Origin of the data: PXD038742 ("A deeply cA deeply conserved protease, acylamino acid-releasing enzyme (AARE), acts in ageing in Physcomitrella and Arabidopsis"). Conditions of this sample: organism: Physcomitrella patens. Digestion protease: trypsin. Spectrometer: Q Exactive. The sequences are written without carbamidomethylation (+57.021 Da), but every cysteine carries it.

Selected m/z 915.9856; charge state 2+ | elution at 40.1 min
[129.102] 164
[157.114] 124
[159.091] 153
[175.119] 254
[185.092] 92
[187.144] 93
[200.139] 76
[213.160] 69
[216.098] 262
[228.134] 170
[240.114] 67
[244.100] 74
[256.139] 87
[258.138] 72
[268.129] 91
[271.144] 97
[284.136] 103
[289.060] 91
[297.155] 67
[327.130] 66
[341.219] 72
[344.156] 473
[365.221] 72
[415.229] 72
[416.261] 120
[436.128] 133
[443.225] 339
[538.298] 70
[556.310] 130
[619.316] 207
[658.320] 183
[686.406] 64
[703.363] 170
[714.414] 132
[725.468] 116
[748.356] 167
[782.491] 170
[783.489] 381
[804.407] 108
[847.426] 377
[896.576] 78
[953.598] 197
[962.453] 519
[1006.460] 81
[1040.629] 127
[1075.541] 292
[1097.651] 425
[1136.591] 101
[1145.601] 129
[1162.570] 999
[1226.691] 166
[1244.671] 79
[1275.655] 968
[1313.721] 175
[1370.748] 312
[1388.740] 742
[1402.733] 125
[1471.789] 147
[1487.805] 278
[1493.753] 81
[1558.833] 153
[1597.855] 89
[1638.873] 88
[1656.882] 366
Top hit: SQQVILSIDVESGNVSR (99%)
PTMs: none
Theoretical neutral mass: 1829.9483 Da
Intensity explained: 53%
Bond coverage: 11 of 16
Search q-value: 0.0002
Explained peaks:
  175.119 y1+
  619.316 y6+
  748.356 y7+
  847.426 y8+
  962.453 y9+
  1075.541 y10+
  1162.570 y11+
  1275.655 y12+
  1388.740 y13+
  1487.805 y14+
  216.098 b2+
  344.156 b3+
  443.225 b4+
  556.310 b5+
  1597.855 y15-H2O+
  327.130 b3-NH3+
  538.298 b5-H2O+
  415.229 a4+
  200.139 int QV-CO
  213.160 int VI
  228.134 int QV
  341.219 int QVI
Probable co-eluting peptide: VDQGWVEVITPTETQK, charge 2, m/z 915.47; its peaks: y6+ 703.363, y7+ 804.407, y10+ 1145.601, y11+ 1244.671